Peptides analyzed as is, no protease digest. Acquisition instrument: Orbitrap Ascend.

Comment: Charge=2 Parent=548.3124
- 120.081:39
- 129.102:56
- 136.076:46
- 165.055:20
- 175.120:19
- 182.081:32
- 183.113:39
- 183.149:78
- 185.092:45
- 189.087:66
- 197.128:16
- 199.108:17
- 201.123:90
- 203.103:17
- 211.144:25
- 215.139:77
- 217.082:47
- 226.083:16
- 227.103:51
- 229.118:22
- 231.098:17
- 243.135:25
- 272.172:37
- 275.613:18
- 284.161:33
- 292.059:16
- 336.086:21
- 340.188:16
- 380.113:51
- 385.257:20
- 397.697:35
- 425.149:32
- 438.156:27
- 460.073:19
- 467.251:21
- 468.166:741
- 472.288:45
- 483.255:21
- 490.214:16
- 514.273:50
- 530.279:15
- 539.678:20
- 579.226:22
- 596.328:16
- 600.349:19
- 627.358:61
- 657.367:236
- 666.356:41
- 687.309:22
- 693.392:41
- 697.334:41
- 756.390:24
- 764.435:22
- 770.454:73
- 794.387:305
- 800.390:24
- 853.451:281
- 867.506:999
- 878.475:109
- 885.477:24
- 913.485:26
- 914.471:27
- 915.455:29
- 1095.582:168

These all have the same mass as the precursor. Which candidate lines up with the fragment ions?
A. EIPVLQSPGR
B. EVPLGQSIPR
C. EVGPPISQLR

EVPLGQSIPR, choice B. b and y ions that find a matching peak: 4 for A, 9 for B and 3 for C.

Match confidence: confident
Peak identities:
867.506  y8
657.367  y6
201.123  a2
770.454  y7
472.288  y4
272.172  y2
229.118  b2
483.255  internal PLGQS
385.257  y3
175.120  y1
600.349  y5
Likely interfering peptide: SENAERILY/2 at m/z 547.78, with y1 182.081, b2 217.082, b6 687.309, y5 693.392, y6 764.435, b7 800.390, y7 878.475